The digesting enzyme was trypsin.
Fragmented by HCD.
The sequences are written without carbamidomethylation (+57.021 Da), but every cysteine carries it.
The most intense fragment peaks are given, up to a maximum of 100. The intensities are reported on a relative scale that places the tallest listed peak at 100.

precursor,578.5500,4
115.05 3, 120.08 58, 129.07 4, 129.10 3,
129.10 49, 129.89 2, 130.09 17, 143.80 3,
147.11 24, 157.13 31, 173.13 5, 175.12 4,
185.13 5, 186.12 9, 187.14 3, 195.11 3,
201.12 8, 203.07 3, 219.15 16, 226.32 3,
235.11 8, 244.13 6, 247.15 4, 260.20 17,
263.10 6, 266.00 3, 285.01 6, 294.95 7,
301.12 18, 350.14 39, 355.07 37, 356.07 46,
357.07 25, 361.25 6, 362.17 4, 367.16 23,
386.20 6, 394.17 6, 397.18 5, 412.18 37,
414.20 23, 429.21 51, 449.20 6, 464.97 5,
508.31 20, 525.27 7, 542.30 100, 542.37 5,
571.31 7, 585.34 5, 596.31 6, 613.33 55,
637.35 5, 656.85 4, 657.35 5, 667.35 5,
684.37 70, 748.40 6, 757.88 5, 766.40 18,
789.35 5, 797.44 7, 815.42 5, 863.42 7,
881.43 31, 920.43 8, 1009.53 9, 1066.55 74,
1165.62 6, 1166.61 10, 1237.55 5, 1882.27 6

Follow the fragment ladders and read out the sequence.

Taking the precursor at m/z 578.5500 with its charge of 4+, we get a neutral mass of 2310.171 Da.

y ladder from the C-terminus, baseline water + proton = 19.018:
y1 147.11: +128.09 = K
y2 260.20: +113.09 = L/I
y3 361.25: +101.05 = T
y4 508.31: +147.06 = F
y5 637.35: +129.04 = E
y6 766.40: +129.05 = E
y7 881.43: +115.03 = D
y8 1009.53: +128.10 = K
y9 1066.55: +57.02 = G
y10 1165.62: +99.07 = V
From the final y ion to the whole peptide (MH+): 1145.56 = residues not identified by this step

b ladder, starting at 1.007 for a proton, read from the N-terminus:
b2 244.13: +243.12 = possibly D + K, or R + S (order not shown)
b4 429.21: +185.08 = possibly A + N, or G + Q (order not shown)
b5 542.30: +113.09 = L/I
b6 613.33: +71.03 = A
b7 684.37: +71.04 = A

The complement of y 1165.62 lies 462.20 from b 684.37: residues not identified by this step

The steps fix <gap 243.12><gap 185.08>LAA<gap 462.20>VGKDEEFTLK, where a mass stands for residues that they leave open. L = Leu or Ile.

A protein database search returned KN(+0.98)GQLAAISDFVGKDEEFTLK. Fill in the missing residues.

Gap 243.12 -> KN(+0.98) (243.122)
Gap 185.08 -> GQ (185.080)
Gap 462.20 -> ISDF (462.211)
Calculated mass 2310.174 Da; observed 2310.171 Da.

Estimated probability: 99%
Fragment ions: 120.08 is imm F, 129.10 is y(1)-18, 130.09 is y(1)-17, 147.11 is y(1), 157.13 is LA-28 internal, 173.13 is IS-28 internal, 185.13 is LA internal, 186.12 is GK internal, 201.12 is IS internal, 203.07 is SD internal, 219.15 is FV-28 internal, 235.11 is DF-28 internal, 244.13 is b(2), 247.15 is FV internal, 260.20 is y(2), 263.10 is DF internal, 301.12 is N(+0.98)GQ internal, 350.14 is SDF internal, 361.25 is y(3), 362.17 is DFV internal, 412.18 is b(4)-17, 414.20 is N(+0.98)GQL internal, 429.21 is b(4), 449.20 is SDFV internal, 508.31 is y(4), 525.27 is b(5)-17, 542.30 is b(5), 585.34 is a(6), 596.31 is b(6)-17, 613.33 is b(6), 637.35 is y(5), 656.85 is y(11)^2+, 657.35 is y(11)^2+ 13C, 667.35 is b(7)-17, 684.37 is b(7), 748.40 is y(6)-18, 757.88 is y(13)^2+, 766.40 is y(6), 863.42 is y(7)-18, 881.43 is y(7), 1009.53 is y(8), 1066.55 is y(9), 1165.62 is y(10)